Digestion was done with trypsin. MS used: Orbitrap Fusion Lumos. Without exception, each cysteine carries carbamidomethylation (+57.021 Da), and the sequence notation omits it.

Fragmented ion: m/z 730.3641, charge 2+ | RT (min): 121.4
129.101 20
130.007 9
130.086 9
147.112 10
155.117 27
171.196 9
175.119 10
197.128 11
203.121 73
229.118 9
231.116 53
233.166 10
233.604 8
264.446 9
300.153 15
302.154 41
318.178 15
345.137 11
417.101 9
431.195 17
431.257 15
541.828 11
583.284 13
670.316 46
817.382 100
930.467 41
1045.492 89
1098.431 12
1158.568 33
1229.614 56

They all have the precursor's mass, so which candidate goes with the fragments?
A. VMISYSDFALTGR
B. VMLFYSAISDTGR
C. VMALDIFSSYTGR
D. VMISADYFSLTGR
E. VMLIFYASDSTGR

Answer: C, VMALDIFSSYTGR. Looking at matched b and y ions, we get 3 for A, 3 for B, 10 for C, 3 for D and 3 for E.

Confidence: near certain, 99%
Annotation:
y7: 817.382
y9: 1045.492
a2: 203.121
y11: 1229.614
b2: 231.116
y6: 670.316
b3: 302.154
y8: 930.467
y10: 1158.568
internal MALD: 431.195
internal ALD: 300.153
y5: 583.284
y1: 175.119
internal LD: 229.118